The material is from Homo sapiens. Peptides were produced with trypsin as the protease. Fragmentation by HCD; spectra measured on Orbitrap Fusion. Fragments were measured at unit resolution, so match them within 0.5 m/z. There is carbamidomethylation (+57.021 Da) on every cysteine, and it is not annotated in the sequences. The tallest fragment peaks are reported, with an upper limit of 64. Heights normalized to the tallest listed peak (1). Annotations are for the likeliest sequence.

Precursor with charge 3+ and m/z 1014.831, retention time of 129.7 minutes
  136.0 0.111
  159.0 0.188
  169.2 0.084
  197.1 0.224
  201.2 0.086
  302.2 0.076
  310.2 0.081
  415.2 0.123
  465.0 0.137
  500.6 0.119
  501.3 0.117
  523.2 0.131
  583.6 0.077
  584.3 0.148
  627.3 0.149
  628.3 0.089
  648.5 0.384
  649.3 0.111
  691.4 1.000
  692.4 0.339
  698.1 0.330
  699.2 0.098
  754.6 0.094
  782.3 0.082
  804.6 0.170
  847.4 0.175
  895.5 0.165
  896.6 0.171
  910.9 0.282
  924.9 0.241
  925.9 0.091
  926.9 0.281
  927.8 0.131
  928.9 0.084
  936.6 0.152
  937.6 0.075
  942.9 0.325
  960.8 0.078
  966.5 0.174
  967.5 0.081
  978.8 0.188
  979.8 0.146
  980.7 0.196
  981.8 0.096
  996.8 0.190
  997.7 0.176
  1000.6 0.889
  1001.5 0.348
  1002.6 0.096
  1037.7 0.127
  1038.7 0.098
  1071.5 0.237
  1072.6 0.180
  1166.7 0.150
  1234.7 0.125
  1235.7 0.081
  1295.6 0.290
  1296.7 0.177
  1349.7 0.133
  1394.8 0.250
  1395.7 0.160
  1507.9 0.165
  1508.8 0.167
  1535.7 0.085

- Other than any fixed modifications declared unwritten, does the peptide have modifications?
  Yes. Modification list: oxidation on M23.

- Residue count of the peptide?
  Residue count: 25.

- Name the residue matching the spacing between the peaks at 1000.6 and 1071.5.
  The separation is 70.9, consistent with alanine (A) at residue mass 71.0.

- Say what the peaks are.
  m/z 523.2: y4
m/z 691.4: y6 +PA
m/z 804.6: y7 +I
m/z 1000.6: y9 +PV
m/z 1071.5: y10 +A
m/z 1234.7: y11 +Y
m/z 1349.7: y12 +D
m/z 1535.7: y13 +W
m/z 782.3: b5
m/z 895.5: b6 +I
m/z 966.5: b7 +A
m/z 1037.7: b8 +A
m/z 1166.7: b9 +E
m/z 583.6: b9²⁺
m/z 1295.6: b10 +E
m/z 648.5: b10²⁺
m/z 1394.8: b11 +V
m/z 698.1: b11²⁺
m/z 1507.9: b12 +I
m/z 754.6: b12²⁺
m/z 847.4: b13²⁺ +W
m/z 136.0: immonium Y
m/z 159.0: immonium W
m/z 692.4: y6 13C
m/z 967.5: b7 13C
m/z 1001.5: y9 13C
m/z 1038.7: b8 13C
m/z 1072.6: y10 13C
m/z 1235.7: y11 13C
m/z 1296.7: b10 13C
m/z 1395.7: b11 13C
m/z 1508.8: b12 13C

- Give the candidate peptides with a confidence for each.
  RWEYFIAAEEVIWDYAPVIPANM[Oxidation]DK
Confidence: 99%
Other possibilities: -

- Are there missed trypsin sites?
  Yes; the enzyme missed 1, after R1.

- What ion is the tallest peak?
  m/z 691.4, ion y6, the last 6 residues (PANMDK), charge 1+.

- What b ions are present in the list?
  b5, b6, b7, b8, b9, b10, b11, b12 and b13.

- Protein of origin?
  Coagulation factor V (F5, P12259), residues 349 to 373.